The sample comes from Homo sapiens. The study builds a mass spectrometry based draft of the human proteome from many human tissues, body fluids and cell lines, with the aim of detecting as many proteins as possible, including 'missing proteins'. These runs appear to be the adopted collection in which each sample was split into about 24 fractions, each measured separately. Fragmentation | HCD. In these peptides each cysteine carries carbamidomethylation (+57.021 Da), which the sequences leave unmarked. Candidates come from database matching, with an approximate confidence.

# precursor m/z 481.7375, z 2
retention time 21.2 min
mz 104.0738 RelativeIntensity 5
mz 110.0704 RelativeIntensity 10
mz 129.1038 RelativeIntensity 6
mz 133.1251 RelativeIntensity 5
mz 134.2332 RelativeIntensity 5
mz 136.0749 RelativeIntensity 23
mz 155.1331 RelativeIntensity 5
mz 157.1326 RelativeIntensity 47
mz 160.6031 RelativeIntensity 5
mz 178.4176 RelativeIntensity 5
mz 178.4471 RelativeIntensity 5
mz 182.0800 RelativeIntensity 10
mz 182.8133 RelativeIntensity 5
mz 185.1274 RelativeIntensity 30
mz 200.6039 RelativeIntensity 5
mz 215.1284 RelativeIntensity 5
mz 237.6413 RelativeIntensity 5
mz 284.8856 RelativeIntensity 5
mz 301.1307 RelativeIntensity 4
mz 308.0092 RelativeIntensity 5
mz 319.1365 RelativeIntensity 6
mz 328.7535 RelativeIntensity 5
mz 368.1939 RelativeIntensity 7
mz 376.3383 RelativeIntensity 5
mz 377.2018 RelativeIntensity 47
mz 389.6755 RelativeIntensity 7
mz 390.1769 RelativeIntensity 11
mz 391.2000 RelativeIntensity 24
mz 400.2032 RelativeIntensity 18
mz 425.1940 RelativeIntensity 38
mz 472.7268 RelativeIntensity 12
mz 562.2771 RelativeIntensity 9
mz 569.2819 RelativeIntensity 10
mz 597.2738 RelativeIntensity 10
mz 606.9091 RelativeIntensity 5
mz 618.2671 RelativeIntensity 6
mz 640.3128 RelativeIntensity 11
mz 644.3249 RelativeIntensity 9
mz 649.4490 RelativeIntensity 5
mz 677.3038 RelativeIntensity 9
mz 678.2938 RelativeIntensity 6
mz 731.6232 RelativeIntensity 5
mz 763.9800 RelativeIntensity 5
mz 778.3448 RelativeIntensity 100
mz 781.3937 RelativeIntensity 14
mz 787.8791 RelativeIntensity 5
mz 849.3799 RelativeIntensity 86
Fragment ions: 182.0800 y1+, 319.1365 y2+, 562.2771 y4+, 677.3038 y5+, 778.3448 y6+, 389.6755 y6++, 849.3799 y7+, 425.1940 y7++, 185.1274 b2+, 644.3249 b6+, 781.3937 b7+, 391.2000 b7++, 301.1307 y2-H2O+, 157.1326 a2+, 472.7268 parent-H2O++, 110.0704 imm. H, 136.0749 imm. Y
Shortlist:
1. LATDRSHY - almost certain
Molecular formula: C41H63N13O14 | Theoretical neutral mass: 961.4617 Da | Error: -1.3 ppm | Intensity explained: 66% | From protein: Protein-L-isoaspartate(D-aspartate) O-methyltransferase (PCMT1, P22061) | Residues: 33-40 | Order not shown by the fragments: R5-S6